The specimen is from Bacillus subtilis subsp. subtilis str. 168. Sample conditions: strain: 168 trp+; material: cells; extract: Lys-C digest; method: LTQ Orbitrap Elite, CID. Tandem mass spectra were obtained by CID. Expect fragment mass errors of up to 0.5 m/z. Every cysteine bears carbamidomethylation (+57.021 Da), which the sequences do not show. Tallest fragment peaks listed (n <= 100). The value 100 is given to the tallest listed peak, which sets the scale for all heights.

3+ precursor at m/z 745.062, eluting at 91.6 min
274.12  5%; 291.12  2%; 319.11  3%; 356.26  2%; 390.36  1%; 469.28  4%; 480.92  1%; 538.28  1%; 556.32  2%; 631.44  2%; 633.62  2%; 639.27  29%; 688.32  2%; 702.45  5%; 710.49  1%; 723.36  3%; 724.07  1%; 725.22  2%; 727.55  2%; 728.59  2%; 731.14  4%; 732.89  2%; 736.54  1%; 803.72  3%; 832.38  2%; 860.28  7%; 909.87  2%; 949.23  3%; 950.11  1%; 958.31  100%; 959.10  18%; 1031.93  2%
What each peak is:
  958.31 y17 2+
  639.27 y17 3+
  860.28 y15 2+
  469.28 y4-H2O
  731.14 y6
  319.11 b2
  803.72 y14 2+
  1031.93 y18 2+
  909.87 y16 2+
  291.12 a2
Candidate peptides: {"(carb)-KFPVLNTSIDDKTDEVIQK": "fair", "K(carb)FPVLNTSIDDKTDEVIQK": "speculative"}
These differ only in where the modification sits.
Species: Bacillus subtilis
Neutral mass: 2232.164 Da